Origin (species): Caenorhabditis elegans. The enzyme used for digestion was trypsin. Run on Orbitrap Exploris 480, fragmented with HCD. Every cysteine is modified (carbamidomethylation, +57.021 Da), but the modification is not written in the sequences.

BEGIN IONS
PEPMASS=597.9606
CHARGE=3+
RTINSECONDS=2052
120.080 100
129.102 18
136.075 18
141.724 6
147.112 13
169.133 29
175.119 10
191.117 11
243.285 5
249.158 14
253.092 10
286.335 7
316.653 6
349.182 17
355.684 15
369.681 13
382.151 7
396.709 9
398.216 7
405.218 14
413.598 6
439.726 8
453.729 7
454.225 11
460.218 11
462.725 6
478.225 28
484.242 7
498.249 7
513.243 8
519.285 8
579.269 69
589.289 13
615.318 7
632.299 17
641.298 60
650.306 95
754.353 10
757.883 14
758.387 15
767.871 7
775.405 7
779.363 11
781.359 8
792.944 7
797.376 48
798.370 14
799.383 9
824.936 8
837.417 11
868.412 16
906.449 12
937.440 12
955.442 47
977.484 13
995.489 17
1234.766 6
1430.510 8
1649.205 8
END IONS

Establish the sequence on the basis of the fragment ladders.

Converting the precursor at m/z 597.9606 (3+) to neutral mass gives 1790.860 Da.

The y series goes from the C-terminus, and its starting value is water plus a proton (19.018):
y1 175.119: +156.101 = R
y3 349.182: +174.063 = a mass that would fit S + S
y4 478.225: +129.043 = E
y5 579.269: +101.044 = T
y6 650.306: +71.037 = A
y7 797.376: +147.070 = F
y8 868.412: +71.036 = A
y9 955.442: +87.030 = S
Remainder from the last y ion to MH+: 836.43 = an open gap

The b-ion series, read from the N-terminus, with a start of 1.007 (one proton):
b ion 398.216: +397.209 = an open gap
b ion 513.243: +115.027 = D
b ion 641.298: +128.055 = Q
b ion 837.417: +196.119 = possibly P + V
b ion 995.489: +158.072 = possibly A + S, or G + T

Putting the steps together: [397.209]DQ[196.119]SAFATE[174.063]R. This is not a full sequence.

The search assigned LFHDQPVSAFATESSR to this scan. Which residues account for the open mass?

- LFH: calculated 397.211, observed 397.209
- PV: calculated 196.121, observed 196.119
- SS: calculated 174.064, observed 174.063
Total: 1790.859 Da calculated, 1790.860 Da from the precursor.

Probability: 0.99
Assigned peaks: immonium F 120.080; y6 650.306; y5 579.269; b5 641.298; y7 797.376; y9 955.442; y4 478.225; b9 995.489; y6-H2O 632.299; y3 349.182; y8 868.412; b9-H2O 977.484; b6^2 369.681; y9-H2O 937.440; b8-H2O 906.449; y7-H2O 779.363; b7 837.417; y4-H2O 460.218; HD internal 253.092; y1 175.119; b4 513.243; b9^2 498.249; b3 398.216; b8-H2O^2 453.729; b8^2 462.725; y6-H2O^2 316.653